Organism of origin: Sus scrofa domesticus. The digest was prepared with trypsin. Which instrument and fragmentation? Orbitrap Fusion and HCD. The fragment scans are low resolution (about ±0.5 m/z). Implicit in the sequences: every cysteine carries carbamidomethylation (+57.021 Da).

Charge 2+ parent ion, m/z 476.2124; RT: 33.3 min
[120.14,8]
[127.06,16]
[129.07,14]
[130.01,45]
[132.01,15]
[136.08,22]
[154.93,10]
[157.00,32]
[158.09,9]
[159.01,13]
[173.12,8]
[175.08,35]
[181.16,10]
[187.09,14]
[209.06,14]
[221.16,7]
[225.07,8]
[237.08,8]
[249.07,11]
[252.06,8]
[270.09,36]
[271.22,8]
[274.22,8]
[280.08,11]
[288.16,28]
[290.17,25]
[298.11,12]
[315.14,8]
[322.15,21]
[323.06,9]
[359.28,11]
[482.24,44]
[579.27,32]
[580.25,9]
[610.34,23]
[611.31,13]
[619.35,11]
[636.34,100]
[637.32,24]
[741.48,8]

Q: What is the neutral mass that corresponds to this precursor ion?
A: 950.410 Da, which is the difference m/z − 1.00728 multiplied by 2.

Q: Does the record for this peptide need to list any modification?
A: No reportable modification.

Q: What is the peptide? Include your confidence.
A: EWGPCFR
P(correct): 0.99

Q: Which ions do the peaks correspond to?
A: 636.34: y5, 482.24: y3, 175.08: y1, 579.27: y4, 288.16: a2, 290.17: y4 2+, 637.32: y5 13C, 322.15: y2, 159.01: imm W, 298.11: b2-H2O, 580.25: y4 13C, 120.14: imm F

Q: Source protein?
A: Uncharacterized protein (A0A8D1H4Y1), residues 114 to 120.